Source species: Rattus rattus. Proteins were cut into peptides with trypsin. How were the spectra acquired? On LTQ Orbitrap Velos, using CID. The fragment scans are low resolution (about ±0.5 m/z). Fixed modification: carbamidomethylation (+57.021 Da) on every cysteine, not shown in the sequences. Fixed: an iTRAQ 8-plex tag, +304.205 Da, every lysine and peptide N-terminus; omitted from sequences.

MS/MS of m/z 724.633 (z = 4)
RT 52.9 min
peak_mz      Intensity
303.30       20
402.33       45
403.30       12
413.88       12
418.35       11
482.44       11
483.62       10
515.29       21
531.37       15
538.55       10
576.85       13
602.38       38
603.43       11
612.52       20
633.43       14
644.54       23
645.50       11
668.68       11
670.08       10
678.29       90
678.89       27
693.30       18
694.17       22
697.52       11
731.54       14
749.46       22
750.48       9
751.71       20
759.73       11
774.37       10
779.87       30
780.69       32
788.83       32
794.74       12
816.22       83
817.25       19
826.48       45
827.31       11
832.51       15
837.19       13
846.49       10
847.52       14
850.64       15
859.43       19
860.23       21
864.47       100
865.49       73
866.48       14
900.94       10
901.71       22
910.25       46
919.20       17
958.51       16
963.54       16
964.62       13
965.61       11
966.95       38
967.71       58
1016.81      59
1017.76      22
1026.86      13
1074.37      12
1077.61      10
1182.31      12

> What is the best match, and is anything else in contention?
LLISLSQGNRDESTNVDM(ox)SLVQR (prob. 0.99)

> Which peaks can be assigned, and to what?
{"864.47": "y7", "816.22": "b12^2", "1016.81": "b16^2", "910.25": "b14^2", "402.33": "y3", "602.38": "y5", "966.95": "b15^2", "644.54": "b3", "694.17": "b10^2", "749.46": "y6", "515.29": "y4", "751.71": "b11^2 or y20^3", "303.30": "y2", "919.20": "y16^2", "963.54": "y8", "531.37": "b2", "850.64": "b13-H2O^2", "633.43": "y11^2", "731.54": "b4", "1026.86": "y18^2", "1074.37": "b17^2", "1182.31": "b19-H2O^2", "403.30": "y3 M+1", "603.43": "y5 M+1", "645.50": "b3 M+1", "482.44": "y8^2", "418.35": "b1", "846.49": "y7-H2O", "1077.61": "y9", "750.48": "y6 M+1"}

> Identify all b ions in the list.
b1, b2, b3, b4, b10, b12, b14, b15, b16 and b17.

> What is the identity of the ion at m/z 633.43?
The peak at m/z 633.43 belongs to y11^2, i.e. the last 11 residues (STNVDMSLVQR), charge 2+.